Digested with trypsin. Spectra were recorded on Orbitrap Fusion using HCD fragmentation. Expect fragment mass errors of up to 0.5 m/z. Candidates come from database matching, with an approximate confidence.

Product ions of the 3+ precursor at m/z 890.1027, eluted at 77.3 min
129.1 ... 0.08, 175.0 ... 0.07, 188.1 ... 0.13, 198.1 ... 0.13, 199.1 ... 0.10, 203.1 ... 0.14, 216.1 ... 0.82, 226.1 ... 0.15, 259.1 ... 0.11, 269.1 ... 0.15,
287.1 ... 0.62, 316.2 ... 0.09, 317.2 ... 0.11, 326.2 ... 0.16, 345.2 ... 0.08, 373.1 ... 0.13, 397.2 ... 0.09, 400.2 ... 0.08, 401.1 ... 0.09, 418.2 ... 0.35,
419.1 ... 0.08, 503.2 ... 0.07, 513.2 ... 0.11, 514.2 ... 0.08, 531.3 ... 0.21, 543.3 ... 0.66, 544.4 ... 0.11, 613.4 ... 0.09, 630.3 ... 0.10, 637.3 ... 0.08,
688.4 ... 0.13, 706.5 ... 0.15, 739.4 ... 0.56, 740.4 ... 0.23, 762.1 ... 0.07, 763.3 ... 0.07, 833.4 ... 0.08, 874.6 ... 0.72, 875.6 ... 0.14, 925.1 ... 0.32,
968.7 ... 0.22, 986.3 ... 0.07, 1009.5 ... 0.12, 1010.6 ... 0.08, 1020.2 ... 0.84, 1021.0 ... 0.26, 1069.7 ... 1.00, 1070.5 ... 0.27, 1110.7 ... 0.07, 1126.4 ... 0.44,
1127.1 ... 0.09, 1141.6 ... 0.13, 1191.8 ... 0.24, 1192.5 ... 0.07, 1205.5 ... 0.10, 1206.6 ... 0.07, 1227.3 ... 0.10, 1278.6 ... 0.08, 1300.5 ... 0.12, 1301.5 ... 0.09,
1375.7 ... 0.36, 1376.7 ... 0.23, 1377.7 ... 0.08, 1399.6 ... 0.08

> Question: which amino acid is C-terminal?
Lysine, written K.

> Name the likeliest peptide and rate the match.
{"NTAMLVCSTPQFPHGVMDPVPEVAK": "firm"}

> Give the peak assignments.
{"129.1": "y(1)-H2O", "188.1": "a(2)", "198.1": "b(2)-H2O", "216.1": "b(2)", "259.1": "a(3)", "269.1": "b(3)-H2O", "287.1": "b(3)", "317.2": "y(3)", "400.2": "b(4)-H2O", "401.1": "b(4)-NH3", "418.2": "b(4)", "419.1": "b(4) isotope", "503.2": "a(5)", "513.2": "b(5)-H2O", "531.3": "b(5)", "543.3": "y(5)", "544.4": "y(5) isotope", "630.3": "b(6)", "688.4": "y(13)^2+", "739.4": "y(7)", "740.4": "y(7) isotope", "762.1": "y(14)^2+", "833.4": "b(16)-H2O^2+", "874.6": "y(16)^2+", "925.1": "y(17)^2+", "968.7": "y(18)^2+", "1020.2": "y(19)^2+", "1069.7": "y(20)^2+", "1126.4": "y(21)^2+", "1141.6": "y(11)", "1191.8": "y(22)^2+", "1227.3": "y(23)^2+", "1278.6": "y(12)", "1375.7": "y(13)", "1376.7": "y(13) isotope"}

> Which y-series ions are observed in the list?
y3, y5, y7, y11, y12, y13, y14, y16, y17, y18, y19, y20, y21, y22 and y23.

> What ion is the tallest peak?
What appears at m/z 1069.7 is y(20)^2+, namely the last 20 residues (VCSTPQFPHGVMDPVPEVAK), charge 2+.

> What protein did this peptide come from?
Sphingosine-1-phosphate lyase 1 (Sgpl1, Q8R0X7), residues 279 to 303.

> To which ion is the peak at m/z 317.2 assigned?
Identity of m/z 317.2: y(3) - the last 3 residues (VAK), charge 1+.